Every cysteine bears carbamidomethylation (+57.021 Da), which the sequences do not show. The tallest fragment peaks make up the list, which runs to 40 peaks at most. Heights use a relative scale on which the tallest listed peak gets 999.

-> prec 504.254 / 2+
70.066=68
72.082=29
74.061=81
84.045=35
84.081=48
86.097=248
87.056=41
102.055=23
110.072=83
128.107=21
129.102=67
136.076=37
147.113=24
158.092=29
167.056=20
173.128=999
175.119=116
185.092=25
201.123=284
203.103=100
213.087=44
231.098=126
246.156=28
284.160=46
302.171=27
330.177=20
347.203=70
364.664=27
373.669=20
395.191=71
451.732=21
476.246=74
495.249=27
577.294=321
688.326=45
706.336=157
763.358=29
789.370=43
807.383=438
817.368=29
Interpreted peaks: y1 +R (175.119); y2 +A (246.156); y3 +T (347.203); y4 +E (476.246); y5 +T (577.294); y6 +E (706.336); y7 +T (807.383); b2 +SL (201.123); b3 +T (302.171); y1-NH3 (158.092); y3-NH3 (330.177); y6-H2O (688.326); y7-H2O (789.370); y7-H2O(2+) (395.191); y8-H2O(2+) (451.732); b3-H2O (284.160); a2 (173.128); p-H2O(2+) (495.249); int(TE-CO) (203.103); int(TE-H2O) (213.087); int(TE) (231.098); Imm-T (74.061); Imm-E-H2O (84.045); Imm-L/I (86.097); Imm-E (102.055)
Proposed sequence: SLTETETAR
ID confidence: 99%
Close rivals: none found
Modified residues: none
Matched intensity: 86%
Organism: Myxococcus xanthus
Neutral mass: 1006.493 Da
Residues whose order the peaks leave open: S1-L2

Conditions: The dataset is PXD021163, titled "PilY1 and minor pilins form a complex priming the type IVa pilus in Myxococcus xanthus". organism=Myxococcus xanthus DK 1622. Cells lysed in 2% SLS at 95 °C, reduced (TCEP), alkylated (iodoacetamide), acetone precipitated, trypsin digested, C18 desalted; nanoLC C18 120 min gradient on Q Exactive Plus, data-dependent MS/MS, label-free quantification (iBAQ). Sample details: strain: DK1622 derivative. The digesting enzyme was trypsin.